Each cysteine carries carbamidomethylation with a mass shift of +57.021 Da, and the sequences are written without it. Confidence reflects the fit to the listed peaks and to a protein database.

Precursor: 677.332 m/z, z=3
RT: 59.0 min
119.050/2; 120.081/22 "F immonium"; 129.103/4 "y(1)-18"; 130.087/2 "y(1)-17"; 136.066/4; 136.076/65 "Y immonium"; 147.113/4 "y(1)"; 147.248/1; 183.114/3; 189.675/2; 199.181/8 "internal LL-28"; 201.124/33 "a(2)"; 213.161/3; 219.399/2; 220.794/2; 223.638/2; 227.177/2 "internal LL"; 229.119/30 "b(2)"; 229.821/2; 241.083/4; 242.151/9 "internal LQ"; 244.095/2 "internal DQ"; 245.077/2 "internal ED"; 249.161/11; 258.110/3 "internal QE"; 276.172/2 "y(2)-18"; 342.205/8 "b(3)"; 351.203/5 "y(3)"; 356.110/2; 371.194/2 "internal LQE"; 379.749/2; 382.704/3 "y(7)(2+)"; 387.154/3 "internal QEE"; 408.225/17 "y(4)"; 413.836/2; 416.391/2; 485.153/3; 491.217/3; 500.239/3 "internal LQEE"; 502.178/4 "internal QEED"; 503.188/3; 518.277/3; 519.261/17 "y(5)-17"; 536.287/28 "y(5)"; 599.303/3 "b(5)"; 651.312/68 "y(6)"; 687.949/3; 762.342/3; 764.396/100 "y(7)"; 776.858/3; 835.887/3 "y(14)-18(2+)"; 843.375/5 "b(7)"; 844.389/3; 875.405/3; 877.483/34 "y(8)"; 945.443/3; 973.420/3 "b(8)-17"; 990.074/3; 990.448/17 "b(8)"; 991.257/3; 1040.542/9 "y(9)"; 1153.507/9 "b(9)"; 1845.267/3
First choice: DLLQEEDFYILDQGGFK
Conf.: 99%
Close rivals: none close
Elemental formula: C93H136N20O31; Monoisotopic mass: 2028.9680 Da; Cleavages seen: 12 of 16; Protein match: Villin-like protein (VILL, O15195); Residues: 276-292; Organism: Homo sapiens; Neutral mass: 2028.974 Da

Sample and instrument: Sample source (organism): Homo sapiens. The data were collected using HCD fragmentation.